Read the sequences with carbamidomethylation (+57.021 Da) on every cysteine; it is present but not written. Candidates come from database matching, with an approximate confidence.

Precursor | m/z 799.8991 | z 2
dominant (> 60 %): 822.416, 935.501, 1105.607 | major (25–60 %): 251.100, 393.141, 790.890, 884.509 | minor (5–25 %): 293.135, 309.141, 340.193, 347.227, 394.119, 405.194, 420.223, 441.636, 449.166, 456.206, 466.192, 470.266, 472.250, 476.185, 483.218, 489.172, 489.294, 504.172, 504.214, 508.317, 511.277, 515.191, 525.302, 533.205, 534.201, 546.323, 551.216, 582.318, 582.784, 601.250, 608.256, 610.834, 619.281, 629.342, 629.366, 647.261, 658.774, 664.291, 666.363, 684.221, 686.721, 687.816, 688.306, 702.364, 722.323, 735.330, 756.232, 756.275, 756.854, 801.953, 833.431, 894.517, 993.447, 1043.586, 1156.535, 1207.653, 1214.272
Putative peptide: DYNTGLIGTMLICK
Confidence in the match: 90%
Formula: C69H115N17O22S2; Calculated mass: 1597.7844 Da; Precursor mass error: -0.5 ppm; Bonds covered: 5 of 13; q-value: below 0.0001; Measured neutral mass: 1597.784 Da; Order taken from the database: D1-N3, G5-L6, G8-L11, I12-K14
Fragment assignments: a2 (251.100), b3 (393.141), y3 (420.223), b6-NH3 (647.261), b6 (664.291), precursor-H2O²⁺ (790.890), y7 (822.416), y8 (935.501), y10 (1105.607)

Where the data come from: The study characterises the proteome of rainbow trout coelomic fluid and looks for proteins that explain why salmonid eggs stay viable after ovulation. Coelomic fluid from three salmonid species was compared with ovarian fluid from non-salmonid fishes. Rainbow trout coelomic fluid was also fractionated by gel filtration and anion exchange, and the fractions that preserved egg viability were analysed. Digestion of the proteins employed trypsin. Instrument of acquisition: timsTOF Pro.